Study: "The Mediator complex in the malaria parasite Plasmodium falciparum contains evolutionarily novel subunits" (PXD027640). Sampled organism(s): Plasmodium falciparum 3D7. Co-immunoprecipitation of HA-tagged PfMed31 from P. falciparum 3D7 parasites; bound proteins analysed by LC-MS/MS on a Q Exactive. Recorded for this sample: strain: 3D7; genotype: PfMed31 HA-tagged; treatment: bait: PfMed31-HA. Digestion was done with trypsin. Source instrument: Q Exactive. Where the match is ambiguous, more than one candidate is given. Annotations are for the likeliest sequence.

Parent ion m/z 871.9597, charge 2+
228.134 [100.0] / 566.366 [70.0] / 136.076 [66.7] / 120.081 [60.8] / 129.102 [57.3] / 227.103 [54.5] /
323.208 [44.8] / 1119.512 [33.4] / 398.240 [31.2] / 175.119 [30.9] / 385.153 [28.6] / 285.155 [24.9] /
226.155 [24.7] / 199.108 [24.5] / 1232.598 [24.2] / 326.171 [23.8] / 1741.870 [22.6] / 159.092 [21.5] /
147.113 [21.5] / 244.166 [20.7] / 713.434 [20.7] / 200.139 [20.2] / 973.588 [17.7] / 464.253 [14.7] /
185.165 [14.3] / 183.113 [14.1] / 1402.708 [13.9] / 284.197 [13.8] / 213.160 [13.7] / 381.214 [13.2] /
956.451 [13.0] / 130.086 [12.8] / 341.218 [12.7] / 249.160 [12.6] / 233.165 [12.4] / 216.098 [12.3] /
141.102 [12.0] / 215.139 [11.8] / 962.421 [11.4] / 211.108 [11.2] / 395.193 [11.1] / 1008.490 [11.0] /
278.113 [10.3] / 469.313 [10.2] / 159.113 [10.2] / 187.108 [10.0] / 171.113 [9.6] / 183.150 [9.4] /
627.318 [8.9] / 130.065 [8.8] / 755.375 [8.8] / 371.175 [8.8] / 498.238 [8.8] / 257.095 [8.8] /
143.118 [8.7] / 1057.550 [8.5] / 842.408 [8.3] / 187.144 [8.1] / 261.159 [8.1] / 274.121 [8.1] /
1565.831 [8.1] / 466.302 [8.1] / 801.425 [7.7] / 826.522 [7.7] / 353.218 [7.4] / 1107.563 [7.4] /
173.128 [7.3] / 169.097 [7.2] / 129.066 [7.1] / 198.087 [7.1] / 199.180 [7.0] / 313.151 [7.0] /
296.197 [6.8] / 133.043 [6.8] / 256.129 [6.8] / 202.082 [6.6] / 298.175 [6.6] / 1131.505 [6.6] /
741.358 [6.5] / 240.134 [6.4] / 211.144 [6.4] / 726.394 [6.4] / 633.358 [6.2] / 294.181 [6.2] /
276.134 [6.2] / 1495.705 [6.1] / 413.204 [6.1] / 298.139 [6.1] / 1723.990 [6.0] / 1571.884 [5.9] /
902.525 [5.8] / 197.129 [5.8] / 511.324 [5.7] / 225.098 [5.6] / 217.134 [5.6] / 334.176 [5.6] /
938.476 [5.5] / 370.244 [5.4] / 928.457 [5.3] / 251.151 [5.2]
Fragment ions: {"y1-H2O": 129.10, "y1-NH3": 130.09, "imm. Y": 136.08, "y1": 147.11, "a2": 200.14, "b2-NH3": 211.11, "b2": 228.13, "IGI internal": 284.20, "NIG internal": 285.16, "b3-H2O": 323.21, "b3": 341.22, "a4": 370.24, "b4-NH3": 381.21, "b4": 398.24, "y4": 464.25, "b5": 511.32, "y5": 627.32, "y6": 741.36, "y7": 842.41, "y8": 956.45, "y9": 1119.51, "y10": 1232.60, "y12": 1402.71}
Ranked matches:
- INIGIIYNTNYSVMK (99%)
Modifications: none
Molecular formula: C79H127N19O23S
Share of listed intensity explained: 37%
From protein: DnaJ homolog subfamily C member 16 (PF3D7_1108700, Q8IIR6)
Species: Plasmodium falciparum
Order not fixed by the main ion series: I1-N2, S12-M14